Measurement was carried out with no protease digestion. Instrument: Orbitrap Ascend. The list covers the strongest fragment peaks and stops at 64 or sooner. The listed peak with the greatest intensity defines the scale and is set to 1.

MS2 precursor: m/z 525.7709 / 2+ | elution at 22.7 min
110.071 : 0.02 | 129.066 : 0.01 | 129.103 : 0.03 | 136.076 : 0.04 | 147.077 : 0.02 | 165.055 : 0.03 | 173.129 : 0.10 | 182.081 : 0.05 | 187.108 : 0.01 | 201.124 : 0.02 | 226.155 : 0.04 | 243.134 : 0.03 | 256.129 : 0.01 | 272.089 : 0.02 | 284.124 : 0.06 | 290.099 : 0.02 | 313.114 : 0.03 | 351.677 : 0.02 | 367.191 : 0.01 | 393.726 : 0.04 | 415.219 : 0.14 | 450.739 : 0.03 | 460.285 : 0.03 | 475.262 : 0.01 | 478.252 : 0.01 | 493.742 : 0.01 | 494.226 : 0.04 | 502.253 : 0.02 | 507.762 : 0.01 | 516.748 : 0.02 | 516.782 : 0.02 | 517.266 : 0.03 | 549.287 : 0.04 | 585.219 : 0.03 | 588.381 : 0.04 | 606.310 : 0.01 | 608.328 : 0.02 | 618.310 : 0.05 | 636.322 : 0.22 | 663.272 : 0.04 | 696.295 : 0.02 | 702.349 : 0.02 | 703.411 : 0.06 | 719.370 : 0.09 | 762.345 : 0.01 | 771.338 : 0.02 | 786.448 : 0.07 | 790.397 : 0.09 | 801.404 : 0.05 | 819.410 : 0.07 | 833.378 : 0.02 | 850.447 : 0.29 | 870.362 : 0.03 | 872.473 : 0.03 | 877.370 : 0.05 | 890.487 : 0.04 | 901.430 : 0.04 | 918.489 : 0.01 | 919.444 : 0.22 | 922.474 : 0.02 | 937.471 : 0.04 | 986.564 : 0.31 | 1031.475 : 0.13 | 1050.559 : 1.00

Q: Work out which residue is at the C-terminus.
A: The residue is leucine or isoleucine (L/I).

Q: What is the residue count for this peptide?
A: Peptide length = 10 residues.

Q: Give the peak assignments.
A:
415.22: y4
502.25: y5 +S
478.25: b4
549.29: b5 +A
636.32: b6 +S
367.19: b7++ +P
790.40: b8 +G
919.44: b9 +E
243.13: y2-H2O
618.31: b6-H2O
901.43: b9-H2O
608.33: a6
256.13: internal ASP
284.12: internal PGE
110.07: imm. H

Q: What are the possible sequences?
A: SPRHASPGEL (near certain)
Probably mixed in: SSDVSHQEY, 2+, precursor 526.22. Ions: y1 182.08, b3 290.10, y5 663.27, y6 762.35, b8 870.36, y7 877.37